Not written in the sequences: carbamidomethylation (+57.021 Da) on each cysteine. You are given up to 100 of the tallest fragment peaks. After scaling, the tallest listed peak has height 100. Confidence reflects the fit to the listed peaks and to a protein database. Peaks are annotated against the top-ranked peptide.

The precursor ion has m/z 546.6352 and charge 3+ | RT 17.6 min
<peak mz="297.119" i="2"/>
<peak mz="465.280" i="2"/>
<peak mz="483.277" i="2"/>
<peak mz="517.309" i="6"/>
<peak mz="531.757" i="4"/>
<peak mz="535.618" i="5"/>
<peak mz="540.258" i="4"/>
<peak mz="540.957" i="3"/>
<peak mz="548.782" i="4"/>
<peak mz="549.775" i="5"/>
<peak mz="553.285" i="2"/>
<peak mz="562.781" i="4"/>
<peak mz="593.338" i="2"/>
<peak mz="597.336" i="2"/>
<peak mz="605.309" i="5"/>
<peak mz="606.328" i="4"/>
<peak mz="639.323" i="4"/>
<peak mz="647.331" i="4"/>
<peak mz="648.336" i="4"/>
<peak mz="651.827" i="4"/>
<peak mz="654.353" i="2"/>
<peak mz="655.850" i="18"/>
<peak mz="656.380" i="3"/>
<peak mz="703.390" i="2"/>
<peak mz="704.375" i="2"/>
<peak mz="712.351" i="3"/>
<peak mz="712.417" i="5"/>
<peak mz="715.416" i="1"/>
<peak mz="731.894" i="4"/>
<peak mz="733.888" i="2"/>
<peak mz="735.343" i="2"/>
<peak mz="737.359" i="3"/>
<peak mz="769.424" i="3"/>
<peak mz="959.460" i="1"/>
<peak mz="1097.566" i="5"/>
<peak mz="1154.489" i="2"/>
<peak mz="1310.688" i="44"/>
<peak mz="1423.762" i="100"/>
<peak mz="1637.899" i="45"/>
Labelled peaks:
- 465.280: ITLH internal
- 517.309: y4
- 540.258: y9-NH3 2+
- 540.957: precursor-NH3 3+
- 548.782: y9 2+
- 605.309: y10 2+
- 647.331: y11-NH3 2+
- 655.850: y11 2+
- 703.390: y12-H2O 2+
- 1310.688: y11
- 1423.762: y12
- 1637.899: precursor
Call: TLITLHQQGEQITR
Confidence: probable
PTMs: none
Molecular formula: C70H120N22O23
Intensity explained: 73%
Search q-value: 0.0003

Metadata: The specimen is from Nicotiana benthamiana. Digest: trypsin.